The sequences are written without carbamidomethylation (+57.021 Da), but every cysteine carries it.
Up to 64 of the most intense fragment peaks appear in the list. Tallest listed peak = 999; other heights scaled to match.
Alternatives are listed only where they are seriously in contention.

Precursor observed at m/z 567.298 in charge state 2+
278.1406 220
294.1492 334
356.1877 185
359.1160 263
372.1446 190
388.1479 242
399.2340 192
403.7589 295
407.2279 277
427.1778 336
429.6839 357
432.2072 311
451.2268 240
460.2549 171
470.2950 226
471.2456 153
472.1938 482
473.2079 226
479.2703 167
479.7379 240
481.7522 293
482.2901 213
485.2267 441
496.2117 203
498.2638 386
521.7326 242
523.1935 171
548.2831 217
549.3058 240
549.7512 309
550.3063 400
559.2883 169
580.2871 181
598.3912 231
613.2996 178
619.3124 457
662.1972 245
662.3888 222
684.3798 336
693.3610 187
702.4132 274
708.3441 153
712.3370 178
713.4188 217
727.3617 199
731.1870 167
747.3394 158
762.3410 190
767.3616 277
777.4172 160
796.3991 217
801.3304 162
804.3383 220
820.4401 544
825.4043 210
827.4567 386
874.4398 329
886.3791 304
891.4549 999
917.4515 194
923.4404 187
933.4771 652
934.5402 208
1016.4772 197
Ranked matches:
1) LENDIAAIM(+15.99)K (prob. 99%)
Calculated mass: 1132.5798 Da
Intensity explained: 22%
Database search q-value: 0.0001
Taxon: Bos taurus
Precursor neutral mass: 1132.581 Da
Order taken from the database: L1-E2, M9-K10
Marked peaks:
278.1406 220 unassigned
294.1492 334 y2
356.1877 185 unassigned
359.1160 263 unassigned
372.1446 190 unassigned
388.1479 242 unassigned
399.2340 192 unassigned
403.7589 295 unassigned
407.2279 277 y3
427.1778 336 unassigned
429.6839 357 unassigned
432.2072 311 unassigned
451.2268 240 unassigned
460.2549 171 y4-H2O
470.2950 226 unassigned
471.2456 153 unassigned
472.1938 482 unassigned
473.2079 226 unassigned
479.2703 167 unassigned
479.7379 240 unassigned
481.7522 293 unassigned
482.2901 213 unassigned
485.2267 441 unassigned
496.2117 203 unassigned
498.2638 386 unassigned
521.7326 242 unassigned
523.1935 171 unassigned
548.2831 217 unassigned
549.3058 240 y5
549.7512 309 unassigned
550.3063 400 unassigned
559.2883 169 unassigned
580.2871 181 unassigned
598.3912 231 y6-CH4SO
613.2996 178 unassigned
619.3124 457 unassigned
662.1972 245 unassigned
662.3888 222 y6
684.3798 336 unassigned
693.3610 187 unassigned
702.4132 274 unassigned
708.3441 153 unassigned
712.3370 178 unassigned
713.4188 217 y7-CH4SO
727.3617 199 b7
731.1870 167 unassigned
747.3394 158 unassigned
762.3410 190 unassigned
767.3616 277 unassigned
777.4172 160 y7
796.3991 217 unassigned
801.3304 162 unassigned
804.3383 220 unassigned
820.4401 544 unassigned
825.4043 210 unassigned
827.4567 386 y8-CH4SO
874.4398 329 y8-NH3
886.3791 304 unassigned
891.4549 999 y8
917.4515 194 unassigned
923.4404 187 unassigned
933.4771 652 unassigned
934.5402 208 unassigned
1016.4772 197 unassigned

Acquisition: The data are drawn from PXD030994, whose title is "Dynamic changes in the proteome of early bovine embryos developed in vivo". The sample comes from Bos taurus. Conditions of this sample: strain: Holstein (donor dams); material: pooled embryos; setting: developed in vivo; time: blastocyst. Proteins were digested with trypsin. Acquired on timsTOF Pro.